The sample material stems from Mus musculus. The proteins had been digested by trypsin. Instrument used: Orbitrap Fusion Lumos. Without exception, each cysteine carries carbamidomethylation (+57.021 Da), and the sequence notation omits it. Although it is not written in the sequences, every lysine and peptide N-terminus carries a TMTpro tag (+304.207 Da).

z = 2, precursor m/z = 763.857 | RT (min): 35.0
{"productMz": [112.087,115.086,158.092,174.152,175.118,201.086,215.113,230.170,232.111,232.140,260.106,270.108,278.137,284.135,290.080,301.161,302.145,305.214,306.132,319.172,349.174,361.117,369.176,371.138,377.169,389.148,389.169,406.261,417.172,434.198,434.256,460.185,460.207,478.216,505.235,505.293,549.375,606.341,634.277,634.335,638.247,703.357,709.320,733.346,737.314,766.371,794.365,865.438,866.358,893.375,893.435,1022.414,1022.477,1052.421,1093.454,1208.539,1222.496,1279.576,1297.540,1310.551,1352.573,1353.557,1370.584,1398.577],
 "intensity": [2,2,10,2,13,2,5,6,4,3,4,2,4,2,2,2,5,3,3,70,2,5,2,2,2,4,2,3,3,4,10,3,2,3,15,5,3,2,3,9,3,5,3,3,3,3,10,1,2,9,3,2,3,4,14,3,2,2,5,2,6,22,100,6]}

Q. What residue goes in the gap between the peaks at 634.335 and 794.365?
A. Gap of 160.030 observed, consistent with residue mass 160.031 for cysteine (C) with carbamidomethylation.

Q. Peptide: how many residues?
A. Length: 11 residues.

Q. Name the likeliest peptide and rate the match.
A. EAECVEADSGR
Certainty: 99%
Other contenders: nothing close

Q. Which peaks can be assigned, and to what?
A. immonium R-NH3 112.087; y1-NH3 158.092; y1 175.118; internal AE 201.086; y2-NH3 215.113; internal CV-CO 232.111; y2 232.140; internal CV 260.106; internal EC 290.080; y3-H2O 301.161; y3-NH3 302.145; cleaved tag 305.214; y3 319.172; internal AEC 361.117; internal ECV-H2O 371.138; internal ECV 389.148; a1 406.261; y4-NH3 417.172; y4 434.198; b1 434.256; internal AECV 460.185; y5 505.235; b2 505.293; a3 606.341; y6 634.277; b3 634.335; y7 733.346; a4 766.371; b4 794.365; a5 865.438; y8 893.375; b5 893.435; y9 1022.414; b6 1022.477; y10 1093.454; b8 1208.539